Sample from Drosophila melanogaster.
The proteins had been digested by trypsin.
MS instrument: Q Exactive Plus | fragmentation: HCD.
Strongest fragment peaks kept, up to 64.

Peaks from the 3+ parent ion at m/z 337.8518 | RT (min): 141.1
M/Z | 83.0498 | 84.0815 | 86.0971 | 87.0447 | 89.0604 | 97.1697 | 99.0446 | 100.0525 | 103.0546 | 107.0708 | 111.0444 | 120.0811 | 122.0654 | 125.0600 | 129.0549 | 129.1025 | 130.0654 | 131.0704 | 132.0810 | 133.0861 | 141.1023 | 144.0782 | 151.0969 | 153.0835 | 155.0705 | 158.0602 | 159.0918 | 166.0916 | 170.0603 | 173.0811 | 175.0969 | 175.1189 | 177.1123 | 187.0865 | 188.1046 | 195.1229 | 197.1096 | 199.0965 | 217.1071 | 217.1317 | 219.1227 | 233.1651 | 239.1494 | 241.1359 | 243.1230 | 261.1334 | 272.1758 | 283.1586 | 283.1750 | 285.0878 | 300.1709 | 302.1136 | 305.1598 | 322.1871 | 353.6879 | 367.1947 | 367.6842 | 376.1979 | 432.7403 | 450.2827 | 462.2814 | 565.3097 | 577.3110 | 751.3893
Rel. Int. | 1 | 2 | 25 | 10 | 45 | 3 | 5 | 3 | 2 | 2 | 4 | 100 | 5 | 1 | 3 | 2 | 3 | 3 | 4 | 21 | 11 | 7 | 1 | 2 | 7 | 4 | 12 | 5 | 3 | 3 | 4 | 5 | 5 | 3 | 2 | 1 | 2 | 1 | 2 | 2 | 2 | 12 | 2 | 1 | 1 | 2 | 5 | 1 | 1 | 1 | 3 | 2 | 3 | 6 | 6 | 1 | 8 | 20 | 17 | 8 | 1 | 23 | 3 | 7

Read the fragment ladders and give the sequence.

The precursor is at m/z 337.8518, its charge is 3+, and its neutral mass is 1010.534 Da.

y ions read from the C-terminal end; the starting point is water plus a proton (19.018):
y1 175.1189: +156.1011 = R
y2 322.1871: +147.0682 = F
y3 450.2827: +128.0956 = K
y4 565.3097: +115.0270 = D
y5 751.3893: +186.0796 = W
End of the y ladder to MH+: 260.15 = a mass that would fit F + L/I

Result: [260.15 Da]WDKFR, incomplete where a mass is shown.

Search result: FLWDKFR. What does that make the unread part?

260.15: FL, 260.152 by calculation
Its calculated mass is 1010.534 Da, and the precursor gives 1010.534.

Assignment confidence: 99%
Annotation: 120.0811 [F immonium] | 86.0971 [L/I immonium] | 565.3097 [y4] | 376.1979 [y5²⁺] | 432.7403 [y6²⁺] | 159.0918 [W immonium] | 233.1651 [a2] | 367.6842 [y5-NH3²⁺] | 450.2827 [y3] | 751.3893 [y5] | 322.1871 [y2] | 272.1758 [internal-LW-CO] | 175.1189 [y1] | 300.1709 [internal-LW] | 305.1598 [y2-NH3] | 217.1317 [y3-NH3²⁺] | 153.0835 [y2-NH3²⁺] | 84.0815 [K-NH3 immonium] | 302.1136 [internal-WD] | 367.1947 [y5-H2O²⁺] | 283.1586 [y4²⁺]